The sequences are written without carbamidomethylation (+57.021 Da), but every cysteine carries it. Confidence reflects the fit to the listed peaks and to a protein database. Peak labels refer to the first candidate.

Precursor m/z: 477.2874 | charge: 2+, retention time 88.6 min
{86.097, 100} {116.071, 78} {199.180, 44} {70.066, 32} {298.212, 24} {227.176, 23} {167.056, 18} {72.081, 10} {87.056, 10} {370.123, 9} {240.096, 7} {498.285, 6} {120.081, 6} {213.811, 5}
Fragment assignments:
* 70.066 = imm. P
* 86.097 = imm. L/I
* 87.056 = imm. N
* 116.071 = y1
* 199.180 = a2
* 227.176 = b2
* 298.212 = b3
Suggested sequence: LLAILAENP
Certainty: probable
Monoisotopic mass: 952.5593 Da
Mass error: +1.0 ppm
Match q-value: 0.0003
Observed mass: 952.560 Da

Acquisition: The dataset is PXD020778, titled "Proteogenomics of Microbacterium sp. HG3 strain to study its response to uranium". The sample derives from Microbacterium sp. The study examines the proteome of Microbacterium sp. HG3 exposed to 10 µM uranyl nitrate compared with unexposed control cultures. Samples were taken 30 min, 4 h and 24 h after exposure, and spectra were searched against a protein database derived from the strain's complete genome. Recorded for this sample: strain: HG3. Digest: trypsin. The spectra were recorded on Q Exactive HF.